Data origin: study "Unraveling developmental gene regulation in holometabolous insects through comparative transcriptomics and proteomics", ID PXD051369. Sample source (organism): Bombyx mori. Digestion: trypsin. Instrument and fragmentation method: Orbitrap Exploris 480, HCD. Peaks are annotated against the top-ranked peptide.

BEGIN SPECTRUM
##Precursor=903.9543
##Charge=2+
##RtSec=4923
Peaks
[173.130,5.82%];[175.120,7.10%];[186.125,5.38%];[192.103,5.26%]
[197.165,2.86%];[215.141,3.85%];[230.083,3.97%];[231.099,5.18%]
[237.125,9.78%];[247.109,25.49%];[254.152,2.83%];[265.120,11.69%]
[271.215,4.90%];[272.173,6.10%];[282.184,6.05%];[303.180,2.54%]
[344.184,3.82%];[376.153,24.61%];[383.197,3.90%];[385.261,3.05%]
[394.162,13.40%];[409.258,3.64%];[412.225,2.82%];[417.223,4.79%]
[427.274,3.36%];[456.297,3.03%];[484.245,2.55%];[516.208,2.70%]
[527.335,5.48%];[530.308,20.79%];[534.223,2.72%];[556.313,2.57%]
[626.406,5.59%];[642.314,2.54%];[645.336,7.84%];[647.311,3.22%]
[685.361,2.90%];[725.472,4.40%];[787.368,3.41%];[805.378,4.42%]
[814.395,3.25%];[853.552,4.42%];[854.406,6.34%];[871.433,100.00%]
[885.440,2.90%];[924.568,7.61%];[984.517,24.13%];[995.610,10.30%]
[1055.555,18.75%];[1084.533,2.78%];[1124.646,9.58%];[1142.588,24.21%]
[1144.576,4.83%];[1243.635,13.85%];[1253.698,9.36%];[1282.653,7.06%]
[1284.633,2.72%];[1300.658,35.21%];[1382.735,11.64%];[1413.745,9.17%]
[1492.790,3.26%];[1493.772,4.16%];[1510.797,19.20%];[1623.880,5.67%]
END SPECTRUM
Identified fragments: 175.120: y1, 303.180: y2, 417.223: y3, 530.308: y4, 645.336: y5, 871.433: y7, 984.517: y8, 1055.555: y9, 1142.588: y10, 1243.635: y11, 1300.658: y12, 1413.745: y13, 265.120: b2, 394.162: b3, 854.406: y7-NH3, 484.245: y8-NH3++, 1282.653: y12-H2O, 642.314: y12-NH3++, 247.109: b2-H2O, 376.153: b3-H2O, 647.311: b6-H2O, 805.378: b8-H2O, 237.125: a2, 231.099: int(TE), 282.184: int(ALP), 344.184: int(TEL)
Best hit: YTELGTSALPEDLNQR
Confidence: 99%
Elemental formula: C77H123N21O29 | Calculated monoisotopic mass: 1805.8796 Da | Bonds covered: 13 of 15 | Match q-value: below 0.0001 | Neutral mass: 1805.894 Da | Order not shown by the fragments: Y1-T2, P10-E11